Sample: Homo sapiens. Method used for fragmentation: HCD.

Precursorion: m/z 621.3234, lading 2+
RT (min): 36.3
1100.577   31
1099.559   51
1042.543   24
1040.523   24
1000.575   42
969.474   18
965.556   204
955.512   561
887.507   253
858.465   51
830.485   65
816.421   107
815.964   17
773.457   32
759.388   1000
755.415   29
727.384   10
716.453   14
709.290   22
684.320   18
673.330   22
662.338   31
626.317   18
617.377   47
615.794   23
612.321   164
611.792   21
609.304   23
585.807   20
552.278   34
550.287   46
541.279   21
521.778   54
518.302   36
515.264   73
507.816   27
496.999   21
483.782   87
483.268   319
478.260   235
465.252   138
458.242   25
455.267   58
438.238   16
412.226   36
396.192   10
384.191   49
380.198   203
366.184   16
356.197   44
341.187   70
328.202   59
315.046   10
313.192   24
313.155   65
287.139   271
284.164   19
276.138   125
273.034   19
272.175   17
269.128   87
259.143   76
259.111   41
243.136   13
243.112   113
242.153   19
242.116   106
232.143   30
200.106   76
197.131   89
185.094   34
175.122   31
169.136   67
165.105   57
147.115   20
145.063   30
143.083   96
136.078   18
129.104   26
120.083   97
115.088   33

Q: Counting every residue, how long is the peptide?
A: 13 residues.

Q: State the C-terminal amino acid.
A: Arginine (R).

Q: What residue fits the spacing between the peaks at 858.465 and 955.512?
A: Spacing 97.047 -> proline (P), residue mass 97.053.

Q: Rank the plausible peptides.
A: {"AAGSPVPFGPEGR": "99%"}

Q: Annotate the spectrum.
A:
y7	759.39
y9	955.51
b6	483.27
b4	287.14
y9^2	478.26
y7^2	380.20
precursor-H2O^2	612.32
b6-H2O	465.25
GSP internal	242.12
imm(F)	120.08
b2	143.08
PV internal	197.13
b4-H2O	269.13
a4	259.14
b3	200.11
y5	515.26
GSPV internal	341.19
PV-CO internal	169.14
AGSP internal	313.16
a6	455.27
y10^2	521.78
y8	858.47
y11	1099.56
b5	384.19
y11^2	550.29
a5	356.20
SP internal	185.09
a2	115.09
y1	175.12
y6	662.34
GS internal	145.06
y2	232.14
y4	458.24
y10	1042.54
y11-H2O^2	541.28
y12^2	585.81
SPV internal	284.16
b5-H2O	366.18
b8	727.38

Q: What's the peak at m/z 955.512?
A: m/z 955.512 is assigned as y9, that is, the last 9 residues (PVPFGPEGR), charge 1+.

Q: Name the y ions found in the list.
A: y1, y2, y4, y5, y6, y7, y8, y9, y10, y11 and y12.